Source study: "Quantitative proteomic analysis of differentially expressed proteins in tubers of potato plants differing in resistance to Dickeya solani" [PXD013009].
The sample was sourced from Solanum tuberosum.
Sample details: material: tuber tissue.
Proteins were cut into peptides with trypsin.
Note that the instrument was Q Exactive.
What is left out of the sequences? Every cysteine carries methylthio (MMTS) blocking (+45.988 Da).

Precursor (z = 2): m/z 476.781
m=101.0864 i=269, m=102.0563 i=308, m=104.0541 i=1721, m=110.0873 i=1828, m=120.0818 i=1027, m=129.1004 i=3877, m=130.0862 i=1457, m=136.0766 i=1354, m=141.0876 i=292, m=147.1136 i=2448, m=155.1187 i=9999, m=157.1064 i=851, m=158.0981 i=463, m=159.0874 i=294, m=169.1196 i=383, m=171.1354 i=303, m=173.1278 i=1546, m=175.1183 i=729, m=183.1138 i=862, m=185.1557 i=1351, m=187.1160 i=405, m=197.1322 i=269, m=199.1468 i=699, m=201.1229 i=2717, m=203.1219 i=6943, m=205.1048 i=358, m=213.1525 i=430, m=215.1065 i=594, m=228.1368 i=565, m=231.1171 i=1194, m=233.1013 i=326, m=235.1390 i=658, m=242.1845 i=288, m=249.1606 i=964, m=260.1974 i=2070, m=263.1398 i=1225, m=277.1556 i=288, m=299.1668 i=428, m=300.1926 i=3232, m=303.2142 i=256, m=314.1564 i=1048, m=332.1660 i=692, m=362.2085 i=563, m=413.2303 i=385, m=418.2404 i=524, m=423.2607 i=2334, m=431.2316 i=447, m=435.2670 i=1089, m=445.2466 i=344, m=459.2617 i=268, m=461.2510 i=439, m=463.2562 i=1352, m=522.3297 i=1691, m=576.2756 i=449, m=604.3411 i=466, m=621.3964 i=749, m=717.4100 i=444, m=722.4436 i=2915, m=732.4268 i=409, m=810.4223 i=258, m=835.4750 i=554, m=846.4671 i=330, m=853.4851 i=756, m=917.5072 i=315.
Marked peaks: y1 147.1136 | y2 260.1974 | y3 423.2607 | y4 522.3297 | y5 621.3964 | y6 722.4436 | y7 853.4851 | b2 231.1171 | b3 332.1660 | b4 431.2316 | y1-NH3 130.0862 | y2-H2O 242.1845 | y7-H2O 835.4750 | y7-H2O^2+ 418.2404 | b3-H2O 314.1564 | a2 203.1219 | int TVV 300.1926 | int VVY 362.2085 | int TVVY 463.2562 | imm M 104.0541 | imm Y 136.0766
Top hit: VMTVVYIK
Conf.: almost certain, 99%
Elemental formula: C45H77N9O11S
Monoisotopic mass: 951.5463 Da
Explained intensity: 46%
Backbone bonds with an ion: 7 of 7
Observed mass: 951.547 Da